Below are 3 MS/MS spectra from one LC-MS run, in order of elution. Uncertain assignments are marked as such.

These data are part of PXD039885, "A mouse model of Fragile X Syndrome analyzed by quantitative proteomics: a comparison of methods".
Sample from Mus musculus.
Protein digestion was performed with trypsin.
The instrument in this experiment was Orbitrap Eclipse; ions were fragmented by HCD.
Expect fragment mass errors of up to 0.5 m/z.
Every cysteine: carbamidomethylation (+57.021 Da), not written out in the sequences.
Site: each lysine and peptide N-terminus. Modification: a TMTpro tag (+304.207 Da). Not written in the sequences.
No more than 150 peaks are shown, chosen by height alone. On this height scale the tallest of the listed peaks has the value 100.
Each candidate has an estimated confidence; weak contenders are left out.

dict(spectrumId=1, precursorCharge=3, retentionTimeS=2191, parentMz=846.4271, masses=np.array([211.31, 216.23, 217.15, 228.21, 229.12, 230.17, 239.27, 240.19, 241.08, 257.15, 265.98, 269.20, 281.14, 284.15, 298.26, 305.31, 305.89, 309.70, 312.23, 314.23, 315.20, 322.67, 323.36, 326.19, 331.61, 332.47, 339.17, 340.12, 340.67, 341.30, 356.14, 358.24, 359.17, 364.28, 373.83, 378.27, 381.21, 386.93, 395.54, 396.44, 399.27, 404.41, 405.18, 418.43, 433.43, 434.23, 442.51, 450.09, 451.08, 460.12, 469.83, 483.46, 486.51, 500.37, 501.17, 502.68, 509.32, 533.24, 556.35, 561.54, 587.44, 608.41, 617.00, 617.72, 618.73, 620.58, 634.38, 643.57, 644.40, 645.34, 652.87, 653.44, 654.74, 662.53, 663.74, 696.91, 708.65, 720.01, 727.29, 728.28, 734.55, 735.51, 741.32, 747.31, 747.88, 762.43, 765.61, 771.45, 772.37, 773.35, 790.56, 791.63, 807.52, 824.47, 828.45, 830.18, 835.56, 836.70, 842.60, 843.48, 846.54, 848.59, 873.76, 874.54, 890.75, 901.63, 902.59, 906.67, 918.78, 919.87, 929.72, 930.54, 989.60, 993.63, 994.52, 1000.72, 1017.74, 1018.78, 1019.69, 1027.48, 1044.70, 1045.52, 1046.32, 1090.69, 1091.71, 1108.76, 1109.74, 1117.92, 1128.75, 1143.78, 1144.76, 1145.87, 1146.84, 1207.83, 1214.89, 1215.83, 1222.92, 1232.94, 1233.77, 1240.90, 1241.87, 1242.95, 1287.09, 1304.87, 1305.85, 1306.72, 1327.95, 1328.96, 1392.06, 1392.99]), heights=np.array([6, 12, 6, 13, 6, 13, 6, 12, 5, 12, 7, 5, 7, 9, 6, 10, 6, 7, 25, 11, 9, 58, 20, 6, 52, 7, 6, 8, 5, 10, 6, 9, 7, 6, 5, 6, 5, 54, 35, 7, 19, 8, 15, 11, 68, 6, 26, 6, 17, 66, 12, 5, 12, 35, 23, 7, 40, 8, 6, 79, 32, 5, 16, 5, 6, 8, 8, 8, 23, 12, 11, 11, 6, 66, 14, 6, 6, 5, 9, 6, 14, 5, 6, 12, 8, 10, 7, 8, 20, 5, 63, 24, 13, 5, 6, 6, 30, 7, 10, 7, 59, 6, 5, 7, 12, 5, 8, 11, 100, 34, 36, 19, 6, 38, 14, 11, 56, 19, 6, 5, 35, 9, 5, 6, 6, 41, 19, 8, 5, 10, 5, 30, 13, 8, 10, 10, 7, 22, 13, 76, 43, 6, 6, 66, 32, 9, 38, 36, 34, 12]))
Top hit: QQTQQVQSPVDSATM[Oxidation]SPVER isolated at M+1
Posterior probability: 0.99
Monoisotopic mass: 2535.2560 Da
Protein's organism: Mus musculus
Peaks accounted for: 418.43 = y7++; 433.43 = b1; 434.23 = b1 M+1; 483.46 = y4-NH3; 500.37 = y4; 561.54 = b2; 587.44 = y5; 652.87 = y12++; 662.53 = b3; 734.55 = y6; 735.51 = y6 M+1; 790.56 = b4; 791.63 = b4 M+1; 835.56 = y7; 836.70 = y7 M+1; 842.60 = b13-H2O++; 901.63 = b5-NH3; 906.67 = y8; 918.78 = b5; 919.87 = b5 M+1; 993.63 = y9; 994.52 = y9 M+1; 1000.72 = b6-NH3; 1017.74 = b6; 1018.78 = b6 M+1; 1090.69 = y10-H2O; 1108.76 = y10; 1109.74 = y10 M+1; 1128.75 = b7-NH3; 1145.87 = b7; 1146.84 = b7 M+1; 1207.83 = y11; 1214.89 = b8-H2O; 1215.83 = b8-NH3; 1232.94 = b8; 1233.77 = b8 M+1; 1304.87 = y12; 1305.85 = y12 M+1

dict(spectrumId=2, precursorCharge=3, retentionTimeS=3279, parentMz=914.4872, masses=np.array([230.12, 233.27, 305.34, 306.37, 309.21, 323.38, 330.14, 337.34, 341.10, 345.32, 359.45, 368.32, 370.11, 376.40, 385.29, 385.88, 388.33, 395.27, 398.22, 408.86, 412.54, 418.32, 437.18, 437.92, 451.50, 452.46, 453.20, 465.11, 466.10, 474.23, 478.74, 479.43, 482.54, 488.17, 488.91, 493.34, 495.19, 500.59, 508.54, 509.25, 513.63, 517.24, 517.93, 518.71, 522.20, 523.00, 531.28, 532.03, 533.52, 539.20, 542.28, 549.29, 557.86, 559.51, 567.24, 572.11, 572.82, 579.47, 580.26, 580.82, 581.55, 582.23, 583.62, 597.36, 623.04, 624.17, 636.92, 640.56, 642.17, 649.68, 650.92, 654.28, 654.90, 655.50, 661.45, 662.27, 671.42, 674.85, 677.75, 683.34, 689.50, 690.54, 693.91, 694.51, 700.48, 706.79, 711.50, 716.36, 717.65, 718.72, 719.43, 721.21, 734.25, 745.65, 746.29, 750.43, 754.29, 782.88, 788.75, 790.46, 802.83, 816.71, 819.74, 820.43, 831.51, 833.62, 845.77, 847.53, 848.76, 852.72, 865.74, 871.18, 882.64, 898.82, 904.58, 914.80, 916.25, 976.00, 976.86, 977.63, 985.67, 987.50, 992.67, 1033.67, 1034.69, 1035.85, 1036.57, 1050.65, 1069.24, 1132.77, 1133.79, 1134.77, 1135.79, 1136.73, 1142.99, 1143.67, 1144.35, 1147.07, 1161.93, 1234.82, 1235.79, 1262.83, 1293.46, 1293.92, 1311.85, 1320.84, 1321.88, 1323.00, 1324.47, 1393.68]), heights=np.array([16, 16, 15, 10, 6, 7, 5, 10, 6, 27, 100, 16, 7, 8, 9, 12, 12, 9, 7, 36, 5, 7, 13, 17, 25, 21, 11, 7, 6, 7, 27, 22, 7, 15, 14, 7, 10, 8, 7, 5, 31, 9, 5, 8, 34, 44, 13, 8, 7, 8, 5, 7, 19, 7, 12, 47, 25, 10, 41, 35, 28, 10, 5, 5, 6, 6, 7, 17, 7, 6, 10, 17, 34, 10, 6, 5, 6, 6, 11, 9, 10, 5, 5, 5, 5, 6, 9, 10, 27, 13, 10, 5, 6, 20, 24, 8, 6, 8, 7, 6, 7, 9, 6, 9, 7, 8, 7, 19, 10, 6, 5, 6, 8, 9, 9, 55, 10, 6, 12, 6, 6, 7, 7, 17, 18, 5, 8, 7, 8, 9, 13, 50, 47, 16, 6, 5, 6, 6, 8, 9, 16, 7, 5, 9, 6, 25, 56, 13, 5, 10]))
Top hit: FQHVGTSVFLSVTGEQYGNPIR isolated at M+1
Posterior probability: 0.99
Monoisotopic mass: 2739.4305 Da
Protein's organism: Mus musculus
Peaks accounted for: 359.45 = b3++; 385.29 = y3; 408.86 = b4++; 488.17 = b6++; 488.91 = y8++; 580.26 = b2; 689.50 = a3; 717.65 = b3 or y13++; 719.43 = y6; 816.71 = b4; 847.53 = y7; 1033.67 = y9; 1134.77 = y10; 1320.84 = y12

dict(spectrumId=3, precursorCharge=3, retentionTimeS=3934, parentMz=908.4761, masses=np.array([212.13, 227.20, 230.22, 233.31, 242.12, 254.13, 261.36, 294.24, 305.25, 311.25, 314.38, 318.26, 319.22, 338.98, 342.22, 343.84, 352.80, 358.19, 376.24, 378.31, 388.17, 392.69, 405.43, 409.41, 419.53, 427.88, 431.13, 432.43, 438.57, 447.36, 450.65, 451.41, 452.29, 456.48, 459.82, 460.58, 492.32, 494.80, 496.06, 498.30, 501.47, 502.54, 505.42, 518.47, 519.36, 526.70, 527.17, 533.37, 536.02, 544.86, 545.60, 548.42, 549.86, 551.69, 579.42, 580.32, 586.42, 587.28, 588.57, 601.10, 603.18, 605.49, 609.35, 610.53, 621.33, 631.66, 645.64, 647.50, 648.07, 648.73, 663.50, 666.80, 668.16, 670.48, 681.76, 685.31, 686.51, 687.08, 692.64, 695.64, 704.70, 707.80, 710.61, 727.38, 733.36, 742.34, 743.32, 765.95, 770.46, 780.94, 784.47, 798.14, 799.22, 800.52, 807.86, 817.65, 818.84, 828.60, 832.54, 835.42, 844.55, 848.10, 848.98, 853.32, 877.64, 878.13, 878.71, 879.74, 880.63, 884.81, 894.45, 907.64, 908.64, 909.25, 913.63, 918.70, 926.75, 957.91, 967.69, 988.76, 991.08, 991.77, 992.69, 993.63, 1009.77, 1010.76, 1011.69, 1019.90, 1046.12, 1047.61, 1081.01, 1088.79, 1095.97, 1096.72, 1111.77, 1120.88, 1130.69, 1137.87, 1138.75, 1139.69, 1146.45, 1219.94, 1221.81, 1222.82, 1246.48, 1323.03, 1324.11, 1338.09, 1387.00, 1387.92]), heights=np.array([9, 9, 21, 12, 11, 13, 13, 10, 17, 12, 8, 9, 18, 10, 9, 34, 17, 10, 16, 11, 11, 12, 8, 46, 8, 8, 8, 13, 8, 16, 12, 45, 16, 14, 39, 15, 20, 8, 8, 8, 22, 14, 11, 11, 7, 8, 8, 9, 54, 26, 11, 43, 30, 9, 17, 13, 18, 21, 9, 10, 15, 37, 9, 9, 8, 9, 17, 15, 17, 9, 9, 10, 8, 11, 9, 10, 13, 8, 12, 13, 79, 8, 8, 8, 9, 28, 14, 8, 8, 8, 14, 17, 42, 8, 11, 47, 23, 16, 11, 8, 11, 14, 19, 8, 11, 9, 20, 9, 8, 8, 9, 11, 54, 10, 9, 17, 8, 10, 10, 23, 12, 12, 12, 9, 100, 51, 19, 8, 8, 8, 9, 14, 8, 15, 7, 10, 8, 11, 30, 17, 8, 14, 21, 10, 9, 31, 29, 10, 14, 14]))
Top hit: AAASVLTTSMVTM[Oxidation]EPGYLFLGSR isolated at M+1
Posterior probability: 0.70
Lower-ranked matches: AAASVLTTSM[Oxidation]VTMEPGYLFLGSR isolated at M+1 - 0.25
Protein's organism: Mus musculus
Peaks accounted for, taking the likeliest candidate: 319.22 = y3; 409.41 = b6++; 432.43 = y4; 447.36 = b2; 518.47 = b3; 579.42 = y5; 605.49 = b4; 686.51 = b5-H2O; 692.64 = y6; 704.70 = b5; 817.65 = b6; 818.84 = b6 M+1; 918.70 = b7; 992.69 = y9-NH3; 993.63 = y9-NH3 M+1; 1009.77 = y9; 1010.76 = y9 M+1; 1019.90 = b8; 1088.79 = b9-H2O; 1138.75 = y10; 1139.69 = y10 M+1; 1146.45 = b19++